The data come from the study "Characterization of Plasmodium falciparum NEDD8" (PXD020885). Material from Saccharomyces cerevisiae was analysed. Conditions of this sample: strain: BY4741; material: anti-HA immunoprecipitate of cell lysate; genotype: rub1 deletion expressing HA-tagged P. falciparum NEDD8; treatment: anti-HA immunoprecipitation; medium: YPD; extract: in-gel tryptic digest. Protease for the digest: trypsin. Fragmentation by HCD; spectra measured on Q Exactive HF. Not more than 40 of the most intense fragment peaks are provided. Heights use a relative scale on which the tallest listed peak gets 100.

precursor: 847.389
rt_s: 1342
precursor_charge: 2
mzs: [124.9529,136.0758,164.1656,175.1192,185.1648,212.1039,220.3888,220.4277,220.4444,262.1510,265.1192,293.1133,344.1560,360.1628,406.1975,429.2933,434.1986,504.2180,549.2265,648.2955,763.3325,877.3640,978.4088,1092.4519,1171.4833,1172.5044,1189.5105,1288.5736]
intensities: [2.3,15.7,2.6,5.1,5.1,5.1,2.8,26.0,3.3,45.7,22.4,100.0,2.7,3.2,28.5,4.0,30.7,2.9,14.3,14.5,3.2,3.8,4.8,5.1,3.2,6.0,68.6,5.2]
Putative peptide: YEIVPNTNDVN(deam)GDSR
P(correct): 0.99
Modifications: deamidation on N11
Molecular formula: C70H108N20O29
Monoisotopic mass: 1692.7591 Da
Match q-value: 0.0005
Source protein: SCF-associated factor 1 (SAF1, P38352)
Position in protein: 451-465
Neutral mass: 1692.763 Da
Residues whose order the peaks leave open: Y1-E2, N8-D9, G12-D13
Ions assigned: immonium Y = 136.0758, y1+ = 175.1192, int PN = 212.1039, y2+ = 262.1510, a2+ = 265.1192, b2+ = 293.1133, b3+ = 406.1975, y4+ = 434.1986, y5+ = 549.2265, y6+ = 648.2955, y8+ = 877.3640, y9+ = 978.4088, y10+ = 1092.4519, y11+ = 1189.5105, y12+ = 1288.5736